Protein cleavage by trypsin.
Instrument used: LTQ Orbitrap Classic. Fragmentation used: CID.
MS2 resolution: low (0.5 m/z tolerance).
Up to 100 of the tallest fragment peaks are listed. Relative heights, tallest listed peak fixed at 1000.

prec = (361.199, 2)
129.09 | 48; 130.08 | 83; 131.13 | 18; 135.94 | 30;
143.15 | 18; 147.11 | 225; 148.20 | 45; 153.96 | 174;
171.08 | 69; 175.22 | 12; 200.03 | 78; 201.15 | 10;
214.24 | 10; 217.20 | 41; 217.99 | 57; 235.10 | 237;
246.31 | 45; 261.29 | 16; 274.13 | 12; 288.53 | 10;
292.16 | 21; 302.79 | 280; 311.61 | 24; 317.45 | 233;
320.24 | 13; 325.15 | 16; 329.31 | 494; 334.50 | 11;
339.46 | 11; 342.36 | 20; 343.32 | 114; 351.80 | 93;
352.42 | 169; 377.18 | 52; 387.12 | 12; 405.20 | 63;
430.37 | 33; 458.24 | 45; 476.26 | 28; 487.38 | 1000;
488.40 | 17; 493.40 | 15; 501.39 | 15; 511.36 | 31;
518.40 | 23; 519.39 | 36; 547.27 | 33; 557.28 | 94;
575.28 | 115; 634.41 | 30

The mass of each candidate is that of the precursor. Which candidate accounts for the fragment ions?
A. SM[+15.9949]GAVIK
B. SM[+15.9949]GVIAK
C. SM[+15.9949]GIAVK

The answer is SM[+15.9949]GIAVK, option C.

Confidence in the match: very strong
Peak labels: y5 at 487.38; b2 at 235.10; y1 at 147.11; precursor-18^2 at 352.42; b6 at 575.28; b6-18 at 557.28; y1-17 at 130.08; b4 at 405.20; a4 at 377.18; y1-18 at 129.09; y2 at 246.31; b5-18 at 458.24; b2-18 at 217.20; a6 at 547.27; y4 at 430.37; y6 at 634.41; b5 at 476.26; b3 at 292.16; y5 13C at 488.40